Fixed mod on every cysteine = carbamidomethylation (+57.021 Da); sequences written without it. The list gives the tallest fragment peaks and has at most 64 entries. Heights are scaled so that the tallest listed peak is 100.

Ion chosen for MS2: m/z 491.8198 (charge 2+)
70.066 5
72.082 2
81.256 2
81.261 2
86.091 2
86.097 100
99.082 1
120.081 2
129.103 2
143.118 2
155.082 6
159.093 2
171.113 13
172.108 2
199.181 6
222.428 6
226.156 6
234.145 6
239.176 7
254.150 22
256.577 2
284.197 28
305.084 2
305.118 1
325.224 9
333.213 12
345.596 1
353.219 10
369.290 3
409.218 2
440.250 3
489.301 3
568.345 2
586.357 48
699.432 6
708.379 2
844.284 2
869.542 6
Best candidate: LGLLPGVVSK
How sure: very high
Molecular formula: C46H83N11O12
Precursor mass error: +2.8 ppm
Source protein: ATP synthase subunit 5, mitochondrial (SMACR_02347, A0A8S8ZVN6)
Residues: 122-131
Taxon: Sordaria macrospora
Observed mass: 981.625 Da
Order taken from the database: G6-V7, S9-K10
Assigned peaks: 70.07 Imm-P, 72.08 Imm-V, 86.10 Imm-L/I, 129.10 y1-H2O, 143.12 a2, 155.08 internal PG, 171.11 b2, 234.15 y2, 254.15 internal PGV, 284.20 b3, 333.21 y3, 353.22 internal PGVV, 440.25 internal PGVVS, 489.30 y5, 568.35 y6-H2O, 586.36 y6, 699.43 y7, 869.54 y9

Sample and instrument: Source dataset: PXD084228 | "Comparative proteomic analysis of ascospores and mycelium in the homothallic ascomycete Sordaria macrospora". Species of origin: Sordaria macrospora. The study compares the proteomes of wild-type Sordaria macrospora sexual spores (ascospores) and vegetative mycelium to understand spore stress resistance. Three biological replicates per stage were analysed by label-free quantitative LC-MS after gel fractionation of each sample. Digestion of the proteins employed trypsin. For these measurements the instrument was Q Exactive HF and fragmentation was done by HCD.